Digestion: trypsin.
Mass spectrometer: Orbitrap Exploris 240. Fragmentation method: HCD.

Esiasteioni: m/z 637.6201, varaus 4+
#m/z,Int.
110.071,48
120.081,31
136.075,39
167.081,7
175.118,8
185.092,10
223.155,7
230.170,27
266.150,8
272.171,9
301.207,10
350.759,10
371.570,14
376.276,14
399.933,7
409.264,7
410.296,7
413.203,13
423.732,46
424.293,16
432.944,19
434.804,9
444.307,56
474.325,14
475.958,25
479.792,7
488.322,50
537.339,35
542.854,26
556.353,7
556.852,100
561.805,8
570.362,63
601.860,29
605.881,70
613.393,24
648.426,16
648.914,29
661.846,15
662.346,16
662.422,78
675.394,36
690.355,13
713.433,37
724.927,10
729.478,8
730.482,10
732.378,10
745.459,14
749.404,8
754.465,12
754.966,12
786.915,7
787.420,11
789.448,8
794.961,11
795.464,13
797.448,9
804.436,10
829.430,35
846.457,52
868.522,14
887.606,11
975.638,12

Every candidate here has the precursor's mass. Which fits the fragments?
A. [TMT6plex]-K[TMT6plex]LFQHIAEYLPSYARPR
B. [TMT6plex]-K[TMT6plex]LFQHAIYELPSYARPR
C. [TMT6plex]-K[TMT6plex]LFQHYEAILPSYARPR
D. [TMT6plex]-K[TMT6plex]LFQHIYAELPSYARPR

A, that is, [TMT6plex]-K[TMT6plex]LFQHIAEYLPSYARPR. Matched fragment ions of the b and y series: 21 for A, 15 for B, 13 for C and 16 for D.

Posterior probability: 99%
Peak assignments:
m/z 175.118: y1
m/z 272.171: y2
m/z 749.404: y6
m/z 846.457: y7
m/z 423.732: y7++
m/z 561.805: y9++
m/z 661.846: y11++
m/z 786.915: y13++
m/z 350.759: b2++
m/z 424.293: b3++
m/z 975.638: b4
m/z 488.322: b4++
m/z 556.852: b5++
m/z 371.570: b5+++
m/z 613.393: b6++
m/z 409.264: b6+++
m/z 648.914: b7++
m/z 432.944: b7+++
m/z 713.433: b8++
m/z 475.958: b8+++
m/z 794.961: b9++
m/z 732.378: y6-NH3
m/z 829.430: y7-NH3
m/z 167.081: PS-H2O internal
m/z 185.092: PS internal
m/z 110.071: imm. H
m/z 120.081: imm. F
m/z 136.075: imm. Y
m/z 230.170: cleaved tag
m/z 662.346: y11++ isotope
m/z 787.420: y13++ isotope
m/z 795.464: b9++ isotope